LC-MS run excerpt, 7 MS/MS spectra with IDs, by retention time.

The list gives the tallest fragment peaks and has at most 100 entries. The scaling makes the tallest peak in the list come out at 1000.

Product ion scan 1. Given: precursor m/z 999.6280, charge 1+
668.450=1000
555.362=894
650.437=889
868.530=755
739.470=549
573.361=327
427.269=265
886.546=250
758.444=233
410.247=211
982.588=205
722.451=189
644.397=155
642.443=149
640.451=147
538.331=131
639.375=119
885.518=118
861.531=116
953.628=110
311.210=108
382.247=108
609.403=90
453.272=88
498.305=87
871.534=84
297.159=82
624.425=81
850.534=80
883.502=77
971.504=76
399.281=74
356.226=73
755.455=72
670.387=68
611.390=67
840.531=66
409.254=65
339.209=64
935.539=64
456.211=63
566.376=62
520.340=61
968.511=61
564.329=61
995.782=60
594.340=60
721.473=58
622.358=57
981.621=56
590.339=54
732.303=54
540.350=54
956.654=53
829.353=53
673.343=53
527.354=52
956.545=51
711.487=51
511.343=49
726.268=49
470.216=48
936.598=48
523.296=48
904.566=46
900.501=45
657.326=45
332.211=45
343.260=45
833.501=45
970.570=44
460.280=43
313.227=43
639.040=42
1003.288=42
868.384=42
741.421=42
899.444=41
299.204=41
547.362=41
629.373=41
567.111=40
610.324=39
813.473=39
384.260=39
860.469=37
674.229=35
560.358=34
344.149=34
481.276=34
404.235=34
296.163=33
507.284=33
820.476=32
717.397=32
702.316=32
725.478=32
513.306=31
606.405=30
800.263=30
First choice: KLNAKLAEL (0.99)
What each peak is: [(573.36, "y5"), (644.40, "y6"), (758.44, "y7"), (871.53, "y8"), (356.23, "b3"), (427.27, "b4"), (555.36, "b5"), (668.45, "b6"), (739.47, "b7"), (868.53, "b8"), (741.42, "y7-NH3"), (409.25, "b4-H2O"), (410.25, "b4-NH3"), (538.33, "b5-NH3"), (650.44, "b6-H2O"), (721.47, "b7-H2O"), (722.45, "b7-NH3"), (850.53, "b8-H2O"), (640.45, "a6"), (711.49, "a7"), (840.53, "a8"), (981.62, "precursor-H2O"), (982.59, "precursor-NH3"), (313.23, "internal-AKL"), (384.26, "internal-AKLA")]

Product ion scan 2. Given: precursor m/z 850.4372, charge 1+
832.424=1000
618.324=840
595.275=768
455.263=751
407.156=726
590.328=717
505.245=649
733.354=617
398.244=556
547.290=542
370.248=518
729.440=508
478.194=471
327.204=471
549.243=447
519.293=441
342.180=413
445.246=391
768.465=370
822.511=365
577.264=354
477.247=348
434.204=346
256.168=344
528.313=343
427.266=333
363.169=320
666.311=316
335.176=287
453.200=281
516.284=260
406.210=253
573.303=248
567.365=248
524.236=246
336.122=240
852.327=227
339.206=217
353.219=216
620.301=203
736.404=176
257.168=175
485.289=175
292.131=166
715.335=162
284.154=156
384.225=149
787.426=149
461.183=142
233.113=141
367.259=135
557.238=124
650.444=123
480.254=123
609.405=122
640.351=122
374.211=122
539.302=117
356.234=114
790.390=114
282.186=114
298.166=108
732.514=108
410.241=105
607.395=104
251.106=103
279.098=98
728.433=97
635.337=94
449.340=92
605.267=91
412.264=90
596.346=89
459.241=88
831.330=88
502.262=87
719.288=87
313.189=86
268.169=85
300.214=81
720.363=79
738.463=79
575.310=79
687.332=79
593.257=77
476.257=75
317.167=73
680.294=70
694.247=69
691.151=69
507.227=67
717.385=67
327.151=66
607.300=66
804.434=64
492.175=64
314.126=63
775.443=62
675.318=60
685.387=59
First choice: ALAAAGYDV (0.99)
What each peak is: [(233.11, "y2"), (453.20, "y4"), (524.24, "y5"), (595.28, "y6"), (666.31, "y7"), (256.17, "b3"), (327.20, "b4"), (398.24, "b5"), (455.26, "b6"), (618.32, "b7"), (733.35, "b8"), (577.26, "y6-H2O"), (370.25, "a5"), (427.27, "a6"), (590.33, "a7"), (832.42, "precursor-H2O"), (292.13, "internal-AGY"), (336.12, "internal-GYD"), (363.17, "internal-AAGY"), (407.16, "internal-AGYD")]

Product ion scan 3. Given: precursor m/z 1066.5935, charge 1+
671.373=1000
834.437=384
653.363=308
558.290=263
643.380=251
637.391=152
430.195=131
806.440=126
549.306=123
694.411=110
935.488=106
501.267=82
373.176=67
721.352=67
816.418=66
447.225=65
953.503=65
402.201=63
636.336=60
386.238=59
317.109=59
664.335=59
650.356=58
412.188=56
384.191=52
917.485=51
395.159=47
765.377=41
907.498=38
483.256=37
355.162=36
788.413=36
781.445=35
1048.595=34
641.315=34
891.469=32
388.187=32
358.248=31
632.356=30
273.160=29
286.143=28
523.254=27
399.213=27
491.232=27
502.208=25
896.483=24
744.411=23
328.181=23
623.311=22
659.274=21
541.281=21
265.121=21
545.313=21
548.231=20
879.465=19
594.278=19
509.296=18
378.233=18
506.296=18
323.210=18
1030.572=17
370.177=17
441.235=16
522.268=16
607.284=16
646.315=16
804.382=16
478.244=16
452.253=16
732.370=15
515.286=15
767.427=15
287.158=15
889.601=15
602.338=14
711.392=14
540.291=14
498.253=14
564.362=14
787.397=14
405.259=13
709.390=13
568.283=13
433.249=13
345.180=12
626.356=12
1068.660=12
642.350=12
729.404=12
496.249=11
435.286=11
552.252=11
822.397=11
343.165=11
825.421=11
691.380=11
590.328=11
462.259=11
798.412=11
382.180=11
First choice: GLDSGKLYTL (0.99)
What each peak is: [(509.30, "y4"), (637.39, "y5"), (694.41, "y6"), (781.45, "y7"), (896.48, "y8"), (286.14, "b3"), (373.18, "b4"), (430.20, "b5"), (558.29, "b6"), (671.37, "b7"), (834.44, "b8"), (935.49, "b9"), (879.47, "y8-NH3"), (412.19, "b5-H2O"), (540.29, "b6-H2O"), (653.36, "b7-H2O"), (816.42, "b8-H2O"), (917.49, "b9-H2O"), (345.18, "a4"), (402.20, "a5"), (643.38, "a7"), (806.44, "a8"), (907.50, "a9"), (265.12, "internal-YT"), (273.16, "internal-SGK"), (386.24, "internal-SGKL"), (388.19, "internal-DSGK"), (506.30, "internal-KLYT")]

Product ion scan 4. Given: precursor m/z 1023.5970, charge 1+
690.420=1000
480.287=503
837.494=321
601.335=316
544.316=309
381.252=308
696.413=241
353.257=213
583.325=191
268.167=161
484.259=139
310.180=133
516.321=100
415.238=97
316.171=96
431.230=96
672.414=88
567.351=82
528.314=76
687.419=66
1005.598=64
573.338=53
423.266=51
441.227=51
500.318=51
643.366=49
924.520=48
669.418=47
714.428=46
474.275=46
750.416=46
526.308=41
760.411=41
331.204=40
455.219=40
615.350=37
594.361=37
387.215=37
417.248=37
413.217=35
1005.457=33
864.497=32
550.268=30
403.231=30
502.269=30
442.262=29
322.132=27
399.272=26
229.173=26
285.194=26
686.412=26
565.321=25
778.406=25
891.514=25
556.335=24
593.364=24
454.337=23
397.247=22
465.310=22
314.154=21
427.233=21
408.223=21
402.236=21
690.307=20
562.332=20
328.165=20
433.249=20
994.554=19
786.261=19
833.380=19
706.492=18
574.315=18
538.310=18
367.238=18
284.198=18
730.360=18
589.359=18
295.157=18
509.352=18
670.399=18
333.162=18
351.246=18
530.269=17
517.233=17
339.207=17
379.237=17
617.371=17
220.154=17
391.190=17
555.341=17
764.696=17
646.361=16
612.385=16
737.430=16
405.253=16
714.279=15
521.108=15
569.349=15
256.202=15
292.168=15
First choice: VSFPIGIYK (0.99)
What each peak is: [(310.18, "y2"), (423.27, "y3"), (480.29, "y4"), (593.36, "y5"), (690.42, "y6"), (837.49, "y7"), (924.52, "y8"), (431.23, "b4"), (544.32, "b5"), (601.34, "b6"), (714.43, "b7"), (292.17, "y2-H2O"), (405.25, "y3-H2O"), (413.22, "b4-H2O"), (526.31, "b5-H2O"), (583.33, "b6-H2O"), (696.41, "b7-H2O"), (403.23, "a4"), (516.32, "a5"), (573.34, "a6"), (1005.60, "precursor-H2O"), (268.17, "internal-PIG"), (284.20, "internal-IGI"), (381.25, "internal-PIGI"), (415.24, "internal-FPIG")]

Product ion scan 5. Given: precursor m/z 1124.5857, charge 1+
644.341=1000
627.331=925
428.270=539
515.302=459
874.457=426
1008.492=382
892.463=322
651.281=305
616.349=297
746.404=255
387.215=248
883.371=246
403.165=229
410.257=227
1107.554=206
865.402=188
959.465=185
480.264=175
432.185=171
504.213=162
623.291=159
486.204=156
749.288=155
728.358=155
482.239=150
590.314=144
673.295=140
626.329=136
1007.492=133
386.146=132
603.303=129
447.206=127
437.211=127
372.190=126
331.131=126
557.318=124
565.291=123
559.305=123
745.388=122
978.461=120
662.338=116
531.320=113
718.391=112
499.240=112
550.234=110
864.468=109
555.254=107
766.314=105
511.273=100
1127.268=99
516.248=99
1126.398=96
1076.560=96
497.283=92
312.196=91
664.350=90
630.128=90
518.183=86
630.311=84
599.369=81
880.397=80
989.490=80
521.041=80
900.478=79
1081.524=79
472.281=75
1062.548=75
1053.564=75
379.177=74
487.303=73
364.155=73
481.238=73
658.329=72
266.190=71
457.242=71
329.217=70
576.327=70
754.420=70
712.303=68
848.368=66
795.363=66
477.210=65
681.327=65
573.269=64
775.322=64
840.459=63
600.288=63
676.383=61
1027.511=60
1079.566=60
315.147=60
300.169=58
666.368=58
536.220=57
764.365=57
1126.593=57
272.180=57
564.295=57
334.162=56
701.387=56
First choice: KLWSETFDV (0.99)
What each peak is: [(481.24, "y4"), (883.37, "y7"), (428.27, "b3"), (515.30, "b4"), (644.34, "b5"), (745.39, "b6"), (892.46, "b7"), (1007.49, "b8"), (865.40, "y7-H2O"), (978.46, "y8-H2O"), (497.28, "b4-H2O"), (626.33, "b5-H2O"), (627.33, "b5-NH3"), (728.36, "b6-NH3"), (874.46, "b7-H2O"), (989.49, "b8-H2O"), (487.30, "a4"), (616.35, "a5"), (864.47, "a7"), (1107.55, "precursor-NH3"), (364.16, "internal-TFD"), (403.17, "internal-WSE"), (504.21, "internal-WSET"), (516.25, "internal-LWSE")]

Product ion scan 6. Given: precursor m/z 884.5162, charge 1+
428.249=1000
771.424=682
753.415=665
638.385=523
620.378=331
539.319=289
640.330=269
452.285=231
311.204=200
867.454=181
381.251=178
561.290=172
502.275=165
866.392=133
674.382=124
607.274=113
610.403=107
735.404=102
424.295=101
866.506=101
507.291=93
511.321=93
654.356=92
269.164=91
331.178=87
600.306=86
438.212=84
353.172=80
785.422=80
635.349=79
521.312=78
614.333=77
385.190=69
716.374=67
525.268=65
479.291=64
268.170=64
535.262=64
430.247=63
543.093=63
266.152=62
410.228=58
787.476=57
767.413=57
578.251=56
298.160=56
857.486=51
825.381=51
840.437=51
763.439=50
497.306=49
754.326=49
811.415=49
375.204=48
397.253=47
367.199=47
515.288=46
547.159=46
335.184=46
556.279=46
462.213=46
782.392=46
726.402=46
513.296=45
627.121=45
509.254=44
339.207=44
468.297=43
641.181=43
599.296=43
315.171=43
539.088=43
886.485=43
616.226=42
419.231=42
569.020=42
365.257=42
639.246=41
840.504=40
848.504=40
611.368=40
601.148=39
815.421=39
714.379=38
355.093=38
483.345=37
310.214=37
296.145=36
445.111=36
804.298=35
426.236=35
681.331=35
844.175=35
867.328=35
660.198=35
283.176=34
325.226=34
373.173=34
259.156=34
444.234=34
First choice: IPIGASVDL (0.99)
What each peak is: [(561.29, "y6"), (674.38, "y7"), (771.42, "y8"), (381.25, "b4"), (452.29, "b5"), (539.32, "b6"), (638.39, "b7"), (753.42, "b8"), (521.31, "b6-H2O"), (620.38, "b7-H2O"), (735.40, "b8-H2O"), (424.30, "a5"), (511.32, "a6"), (866.51, "precursor-H2O"), (268.17, "internal-PIG"), (315.17, "internal-GASV"), (339.21, "internal-PIGA"), (373.17, "internal-ASVD"), (426.24, "internal-PIGAS")]

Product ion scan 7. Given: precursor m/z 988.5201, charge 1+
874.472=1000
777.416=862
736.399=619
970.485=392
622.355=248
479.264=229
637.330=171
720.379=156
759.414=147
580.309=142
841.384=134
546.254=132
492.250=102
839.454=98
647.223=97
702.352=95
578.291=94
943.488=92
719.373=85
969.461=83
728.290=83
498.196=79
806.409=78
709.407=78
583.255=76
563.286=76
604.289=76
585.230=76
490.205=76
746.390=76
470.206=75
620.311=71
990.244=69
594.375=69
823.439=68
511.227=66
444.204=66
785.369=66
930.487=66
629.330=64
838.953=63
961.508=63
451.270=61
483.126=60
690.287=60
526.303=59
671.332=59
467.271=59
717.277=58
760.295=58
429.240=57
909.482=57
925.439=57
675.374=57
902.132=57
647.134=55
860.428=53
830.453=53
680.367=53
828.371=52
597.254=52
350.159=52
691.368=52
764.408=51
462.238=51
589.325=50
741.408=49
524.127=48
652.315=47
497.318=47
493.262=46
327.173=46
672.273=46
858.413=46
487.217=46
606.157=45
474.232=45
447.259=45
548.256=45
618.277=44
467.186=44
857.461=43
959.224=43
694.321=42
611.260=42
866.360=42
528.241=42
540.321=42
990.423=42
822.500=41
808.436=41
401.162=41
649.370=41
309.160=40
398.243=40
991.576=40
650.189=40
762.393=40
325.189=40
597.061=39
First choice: NPPGLTGVSF (0.99)
What each peak is: [(680.37, "y7"), (777.42, "y8"), (874.47, "y9"), (309.16, "b3"), (479.26, "b5"), (580.31, "b6"), (637.33, "b7"), (736.40, "b8"), (823.44, "b9"), (492.25, "y5-H2O"), (759.41, "y8-H2O"), (462.24, "b5-NH3"), (563.29, "b6-NH3"), (620.31, "b7-NH3"), (719.37, "b8-NH3"), (806.41, "b9-NH3"), (451.27, "a5"), (970.49, "precursor-H2O"), (493.26, "y5-H2O 13C")]

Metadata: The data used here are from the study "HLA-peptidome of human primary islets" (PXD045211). The sample is from Homo sapiens. Recorded for this sample: material: pancreatic islets; clinical group: non-diabetic donor; treatment: none (untreated); extract: HLA class I-bound peptides (W6/32 immunoprecipitation). Take into account that no protease digestion was applied to these peptides. The data come from timsTOF SCP.